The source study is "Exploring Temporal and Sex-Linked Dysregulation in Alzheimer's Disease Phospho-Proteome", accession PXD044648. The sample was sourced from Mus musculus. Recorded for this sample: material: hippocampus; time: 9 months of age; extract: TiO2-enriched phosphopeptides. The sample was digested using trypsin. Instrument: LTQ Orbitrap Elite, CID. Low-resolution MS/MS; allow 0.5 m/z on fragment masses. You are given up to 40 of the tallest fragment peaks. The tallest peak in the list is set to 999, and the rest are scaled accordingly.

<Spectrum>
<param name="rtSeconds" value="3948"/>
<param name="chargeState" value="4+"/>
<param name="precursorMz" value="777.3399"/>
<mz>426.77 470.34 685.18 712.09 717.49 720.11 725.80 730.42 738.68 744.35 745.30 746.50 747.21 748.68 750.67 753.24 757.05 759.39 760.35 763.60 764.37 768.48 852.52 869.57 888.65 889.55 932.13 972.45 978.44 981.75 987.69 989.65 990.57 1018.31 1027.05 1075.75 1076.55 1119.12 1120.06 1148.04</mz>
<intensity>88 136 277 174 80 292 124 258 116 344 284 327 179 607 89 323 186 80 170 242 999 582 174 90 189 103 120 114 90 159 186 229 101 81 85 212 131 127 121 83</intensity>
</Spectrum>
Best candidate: KYSDVEVPASVTGHSFASDGDSGTC(+57.02)S(+79.97)PLR
Probability correct: 85%
Mods: carbamidomethylation on C25 and phosphorylation on S26
Calculated monoisotopic mass: 3105.3387 Da
Matched intensity: 22%
Taxon: Mus musculus
Neutral mass: 3105.330 Da
Peak identities: 717.49 [b21^3]; 746.50 [b22^3]; 753.24 [p-98^4]; 759.39 [b23-18^3]; 888.65 [b17^2]; 932.13 [b18^2]; 978.44 [b28^3]; 989.65 [b19^2 or b9]; 1018.31 [b20^2]; 1075.75 [b21^2]; 1119.12 [b22^2]